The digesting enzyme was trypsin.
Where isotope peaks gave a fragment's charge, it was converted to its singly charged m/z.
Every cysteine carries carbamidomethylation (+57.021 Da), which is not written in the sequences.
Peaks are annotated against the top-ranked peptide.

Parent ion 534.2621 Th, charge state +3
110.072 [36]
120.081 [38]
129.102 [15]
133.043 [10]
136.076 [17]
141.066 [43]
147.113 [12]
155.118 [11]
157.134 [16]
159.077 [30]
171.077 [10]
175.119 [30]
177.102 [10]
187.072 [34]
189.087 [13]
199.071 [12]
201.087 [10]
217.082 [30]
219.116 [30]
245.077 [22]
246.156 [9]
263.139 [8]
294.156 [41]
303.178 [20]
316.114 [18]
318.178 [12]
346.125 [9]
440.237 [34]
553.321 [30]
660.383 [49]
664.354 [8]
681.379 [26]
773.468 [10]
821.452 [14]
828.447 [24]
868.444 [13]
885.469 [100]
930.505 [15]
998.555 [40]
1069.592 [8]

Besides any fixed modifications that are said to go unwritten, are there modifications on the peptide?
None.

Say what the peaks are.
H immonium = 110.07, F immonium = 120.08, a2 = 159.08, y1 = 175.12, b2 = 187.07, DT-CO internal = 189.09, DT-H2O internal = 199.07, EA internal = 201.09, DT internal = 217.08, DE internal = 245.08, y2 = 303.18, DEA internal = 316.11, TDE internal = 346.13, y3 = 440.24, y4 = 553.32, y5-NH3 = 664.35, y5 = 681.38, y6 = 828.45, y7-NH3 = 868.44, y7 = 885.47, y8 = 998.56, y9 = 1069.59

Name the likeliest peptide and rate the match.
ADTDEALGFQLHQR, probability 0.99